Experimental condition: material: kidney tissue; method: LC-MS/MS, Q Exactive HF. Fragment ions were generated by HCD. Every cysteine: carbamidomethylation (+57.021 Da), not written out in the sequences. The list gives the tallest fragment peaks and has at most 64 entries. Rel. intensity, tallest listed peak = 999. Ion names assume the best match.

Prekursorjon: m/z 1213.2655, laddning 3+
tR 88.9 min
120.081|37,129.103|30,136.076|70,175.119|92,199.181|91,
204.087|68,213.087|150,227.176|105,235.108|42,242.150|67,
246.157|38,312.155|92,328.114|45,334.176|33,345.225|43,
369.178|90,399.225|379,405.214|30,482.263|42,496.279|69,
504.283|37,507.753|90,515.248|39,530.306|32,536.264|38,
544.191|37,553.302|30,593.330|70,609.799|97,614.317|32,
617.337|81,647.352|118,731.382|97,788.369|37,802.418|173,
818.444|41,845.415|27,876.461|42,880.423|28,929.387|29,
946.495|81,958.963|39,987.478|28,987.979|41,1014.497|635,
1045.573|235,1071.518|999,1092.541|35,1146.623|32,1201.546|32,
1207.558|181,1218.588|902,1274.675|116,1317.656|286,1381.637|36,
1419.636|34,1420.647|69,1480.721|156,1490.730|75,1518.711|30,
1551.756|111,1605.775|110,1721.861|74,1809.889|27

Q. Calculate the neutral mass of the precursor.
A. 3636.775 Da; that is (m/z − 1.00728) times 3.

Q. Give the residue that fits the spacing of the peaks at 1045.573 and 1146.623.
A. Gap: 101.050 | Match: threonine (T) | Residue mass: 101.048

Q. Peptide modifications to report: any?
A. No, there is none to report.

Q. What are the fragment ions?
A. 1071.52 = y11, 1218.59 = y12, 1014.50 = y10, 399.23 = b4, 1317.66 = y13, 1045.57 = b10, 802.42 = y8, 1480.72 = y14, 213.09 = int DP, 647.35 = int PPPQQV, 1274.68 = b12, 1551.76 = y15, 1605.78 = b15, 227.18 = b2, 609.80 = y12++, 731.38 = y7, 175.12 = y1, 312.16 = int PDV, 199.18 = a2, 369.18 = int PDVG, 507.75 = y10++, 946.50 = b9, 617.34 = y6, 1721.86 = y17, 593.33 = b6, 136.08 = immonium Y, 496.28 = b5, 242.15 = int GLA, 328.11 = int DDP, 345.23 = y3, 482.26 = int PDVGL, 235.11 = int AY, 818.44 = b8, 246.16 = y2, 536.26 = y11++, 120.08 = immonium F, 334.18 = int AYV, 1146.62 = b11, 530.31 = y5, 553.30 = int PDVGLA, 405.21 = int GLAY

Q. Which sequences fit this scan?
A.
#1 LLGDPPPQQVTQTDDPDVGLAYVFGPDANSGQVAR 0.99

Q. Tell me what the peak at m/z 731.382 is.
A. The peak at m/z 731.382 belongs to y7, i.e. the last 7 residues (NSGQVAR), charge 1+.